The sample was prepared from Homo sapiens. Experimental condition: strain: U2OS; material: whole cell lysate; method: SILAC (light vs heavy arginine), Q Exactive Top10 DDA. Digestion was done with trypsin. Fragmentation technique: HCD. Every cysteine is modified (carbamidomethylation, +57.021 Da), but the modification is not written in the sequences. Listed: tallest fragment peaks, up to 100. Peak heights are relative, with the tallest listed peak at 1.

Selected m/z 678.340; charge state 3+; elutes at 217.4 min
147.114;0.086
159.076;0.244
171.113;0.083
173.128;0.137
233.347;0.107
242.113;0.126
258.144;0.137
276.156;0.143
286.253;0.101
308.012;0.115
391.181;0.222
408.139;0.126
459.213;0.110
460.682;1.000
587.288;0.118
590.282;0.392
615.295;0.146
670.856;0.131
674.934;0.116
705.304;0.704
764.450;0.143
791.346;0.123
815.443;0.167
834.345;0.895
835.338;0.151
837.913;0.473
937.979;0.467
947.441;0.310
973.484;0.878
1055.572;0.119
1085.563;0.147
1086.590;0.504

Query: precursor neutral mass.
It is 2031.998 Da, since (m/z − 1.00728) × 3 gives that value.

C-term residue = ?
Residue: lysine (K).

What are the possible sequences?
SATVTRLEDLLQ(deam)DAQDEK [almost certain, 99%]

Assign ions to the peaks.
147.114 is y1 +K; 276.156 is y2 +E; 391.181 is y3 +D; 590.282 is y5 +AQ; 705.304 is y6 +D; 834.345 is y7 +Q(deam); 947.441 is y8 +L; 837.913 is y14^2; 937.979 is y16^2 +TV; 159.076 is b2 +SA; 973.484 is b9; 1086.590 is b10 +L; 258.144 is y2-H2O; 242.113 is b3-H2O